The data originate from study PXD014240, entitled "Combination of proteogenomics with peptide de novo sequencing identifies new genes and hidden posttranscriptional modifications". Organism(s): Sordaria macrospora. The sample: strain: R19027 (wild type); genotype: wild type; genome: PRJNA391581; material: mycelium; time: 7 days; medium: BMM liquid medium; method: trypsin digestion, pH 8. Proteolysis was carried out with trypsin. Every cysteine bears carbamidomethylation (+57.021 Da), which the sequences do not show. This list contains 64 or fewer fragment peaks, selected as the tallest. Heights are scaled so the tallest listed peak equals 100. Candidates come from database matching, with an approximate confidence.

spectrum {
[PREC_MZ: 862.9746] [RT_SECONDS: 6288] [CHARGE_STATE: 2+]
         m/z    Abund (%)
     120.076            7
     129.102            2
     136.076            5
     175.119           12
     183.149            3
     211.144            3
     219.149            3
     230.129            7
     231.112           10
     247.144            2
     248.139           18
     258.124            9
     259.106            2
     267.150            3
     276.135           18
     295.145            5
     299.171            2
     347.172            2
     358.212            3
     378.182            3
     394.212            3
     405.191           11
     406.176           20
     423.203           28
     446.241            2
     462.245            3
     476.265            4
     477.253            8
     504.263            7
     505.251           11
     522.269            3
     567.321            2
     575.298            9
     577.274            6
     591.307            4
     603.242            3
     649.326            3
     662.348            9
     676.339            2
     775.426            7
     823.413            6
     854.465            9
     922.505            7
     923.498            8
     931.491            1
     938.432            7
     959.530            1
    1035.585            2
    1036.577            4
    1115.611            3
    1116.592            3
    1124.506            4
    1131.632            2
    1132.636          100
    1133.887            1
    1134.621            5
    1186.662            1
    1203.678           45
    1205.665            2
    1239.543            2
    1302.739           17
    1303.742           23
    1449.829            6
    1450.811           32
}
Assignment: QFFVAPLFLASTLDR
Certainty: very strong, 99%
Formula: C83H125N19O21
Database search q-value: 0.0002
From protein: Uncharacterized protein (SMACR_12071, A0A8S8ZY69)
Position in protein: 345-359
Peptide ends: one end was not made by the enzyme
Assigned peaks: y1 = 175.119 | y5 = 591.307 | y6 = 662.348 | y7 = 775.426 | y8 = 922.505 | y9 = 1035.585 | y10 = 1132.636 | y11 = 1203.678 | y12 = 1302.739 | y13 = 1449.829 | b2 = 276.135 | b3 = 423.203 | b4 = 522.269 | b10 = 1134.621 | y10-NH3 = 1115.611 | y11-NH3 = 1186.662 | b2-H2O = 258.124 | b2-NH3 = 259.106 | b3-H2O = 405.191 | b3-NH3 = 406.176 | b4-H2O = 504.263 | b4-NH3 = 505.251 | b5-H2O = 575.298 | a2 = 248.139 | precursor-NH3²⁺ = 854.465 | PL-CO internal = 183.149 | PL internal = 211.144 | FV-CO internal = 219.149 | FV internal = 247.144 | FF-CO internal = 267.150 | FF internal = 295.145 | PLF internal = 358.212 | FFV internal = 394.212 | y12+i = 1303.742